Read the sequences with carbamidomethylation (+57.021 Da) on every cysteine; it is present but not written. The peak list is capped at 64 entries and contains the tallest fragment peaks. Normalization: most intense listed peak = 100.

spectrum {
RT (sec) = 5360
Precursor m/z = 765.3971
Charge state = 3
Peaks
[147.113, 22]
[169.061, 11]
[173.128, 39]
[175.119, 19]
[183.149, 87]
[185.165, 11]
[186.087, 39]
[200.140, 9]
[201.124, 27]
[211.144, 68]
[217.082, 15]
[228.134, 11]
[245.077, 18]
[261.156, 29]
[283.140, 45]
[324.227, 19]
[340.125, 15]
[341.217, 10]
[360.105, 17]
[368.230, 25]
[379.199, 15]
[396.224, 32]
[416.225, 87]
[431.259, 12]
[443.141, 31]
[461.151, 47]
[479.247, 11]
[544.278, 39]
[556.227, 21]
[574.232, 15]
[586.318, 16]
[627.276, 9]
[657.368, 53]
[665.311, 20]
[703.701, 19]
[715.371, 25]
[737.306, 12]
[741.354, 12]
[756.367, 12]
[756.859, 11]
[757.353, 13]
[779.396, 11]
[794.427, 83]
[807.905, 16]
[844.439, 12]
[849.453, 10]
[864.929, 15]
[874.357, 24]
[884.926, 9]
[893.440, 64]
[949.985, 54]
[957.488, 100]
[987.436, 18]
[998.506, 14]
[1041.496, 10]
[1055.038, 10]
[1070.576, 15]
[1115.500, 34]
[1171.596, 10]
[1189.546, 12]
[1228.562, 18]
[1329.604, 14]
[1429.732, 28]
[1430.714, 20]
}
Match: ANPIIGNGGAPDTTARDELGLNK (prob. 99%)
Precursor mass error: +1.4 ppm
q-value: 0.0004
Protein match: Carbamoyl-phosphate synthase [ammonia], mitochondrial (Cps1, P07756)
Location: 97-119
Peptide ends: one end was not made by the enzyme
Residues whose order the peaks leave open: A1-N2, P11-L19, G20-L21
Fragment annotation: 147.11 -> y1 | 169.06 -> b2-NH3 | 186.09 -> b2 | 261.16 -> y2 | 283.14 -> b3 | 324.23 -> internal PII | 368.23 -> a4 | 379.20 -> b4-NH3 | 396.22 -> b4 | 431.26 -> y4 | 703.70 -> y21^3 | 715.37 -> y13^2 | 779.40 -> y15^2 | 794.43 -> b9 | 807.91 -> y16^2 | 864.93 -> y17^2 | 884.93 -> y18-NH3^2 | 893.44 -> y18^2 | 949.99 -> y19^2 | 1055.04 -> y21^2 | 1429.73 -> y13

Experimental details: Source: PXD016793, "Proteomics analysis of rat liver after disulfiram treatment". Material from Rattus norvegicus was analysed. The sample: strain: Sprague-Dawley; material: liver; treatment: none (standard diet alone); dose: 0 mg/kg body weight; medium: standard diet; time: 12 weeks. The digesting enzyme was trypsin. Which instrument and fragmentation? Q Exactive and HCD.